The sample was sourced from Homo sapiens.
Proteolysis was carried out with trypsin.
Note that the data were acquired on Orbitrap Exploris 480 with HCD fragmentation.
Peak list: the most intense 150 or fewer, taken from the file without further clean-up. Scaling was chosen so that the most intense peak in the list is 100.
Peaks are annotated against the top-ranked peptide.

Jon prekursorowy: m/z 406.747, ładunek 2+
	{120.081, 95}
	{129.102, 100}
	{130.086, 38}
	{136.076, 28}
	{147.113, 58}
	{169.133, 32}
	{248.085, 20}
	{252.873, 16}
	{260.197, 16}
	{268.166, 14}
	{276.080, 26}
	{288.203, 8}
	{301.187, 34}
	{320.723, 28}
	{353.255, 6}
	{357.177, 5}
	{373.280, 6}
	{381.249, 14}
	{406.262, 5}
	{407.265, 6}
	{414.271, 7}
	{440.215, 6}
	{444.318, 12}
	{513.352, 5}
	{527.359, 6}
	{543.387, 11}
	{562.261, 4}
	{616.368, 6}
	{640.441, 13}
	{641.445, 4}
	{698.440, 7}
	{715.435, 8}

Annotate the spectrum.
y1 at 147.113 | y2 at 260.197 | y3 at 373.280 | y4 at 444.318 | y5 at 543.387 | y6 at 640.441 | y6++ at 320.723 | b5 at 440.215 | y1-H2O at 129.102 | y1-NH3 at 130.086 | internal PVA at 268.166 | internal PVAI at 381.249 | y6 isotope at 641.445

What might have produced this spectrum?
GDPVAILK
Chance of being right: 99%